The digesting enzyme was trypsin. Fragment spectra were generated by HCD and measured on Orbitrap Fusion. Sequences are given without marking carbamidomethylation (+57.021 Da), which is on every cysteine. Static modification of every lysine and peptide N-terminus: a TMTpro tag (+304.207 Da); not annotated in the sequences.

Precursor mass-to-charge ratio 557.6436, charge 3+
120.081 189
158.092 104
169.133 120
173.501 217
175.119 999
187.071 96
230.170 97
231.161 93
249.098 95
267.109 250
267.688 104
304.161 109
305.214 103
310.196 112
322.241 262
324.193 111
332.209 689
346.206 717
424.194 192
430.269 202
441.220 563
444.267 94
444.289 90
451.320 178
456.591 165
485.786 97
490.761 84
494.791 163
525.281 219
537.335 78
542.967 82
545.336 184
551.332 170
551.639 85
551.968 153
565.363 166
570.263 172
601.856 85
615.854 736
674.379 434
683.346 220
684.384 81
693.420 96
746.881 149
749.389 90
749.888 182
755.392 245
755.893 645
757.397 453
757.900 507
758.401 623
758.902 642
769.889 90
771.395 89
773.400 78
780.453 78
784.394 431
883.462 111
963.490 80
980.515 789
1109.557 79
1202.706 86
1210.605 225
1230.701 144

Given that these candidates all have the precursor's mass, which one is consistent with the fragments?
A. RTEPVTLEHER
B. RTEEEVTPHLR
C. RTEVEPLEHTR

RTEPVTLEHER, choice A.

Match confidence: near certain
Fragment annotation:
y1 175.12
y2 304.16
y3 441.22
y4 570.26
y5 683.35
y6 784.39
y7 883.46
y8 980.52
y8^2 490.76
y9 1109.56
y10 1210.61
b1^2 231.16
b3^2 346.21
b5^2 444.27
b6^2 494.79
b7^2 551.33
b8 1230.70
b8^2 615.85
b9^2 684.38
y1-NH3 158.09
y3-NH3 424.19
y8-NH3 963.49
b2-NH3 545.34
b3-NH3 674.38
b6-H2O^2 485.79
a8 1202.71
parent-H2O^3 551.64
parent-NH3^3 551.97
int(EH-H2O) 249.10
int(EH) 267.11
whole tag 305.21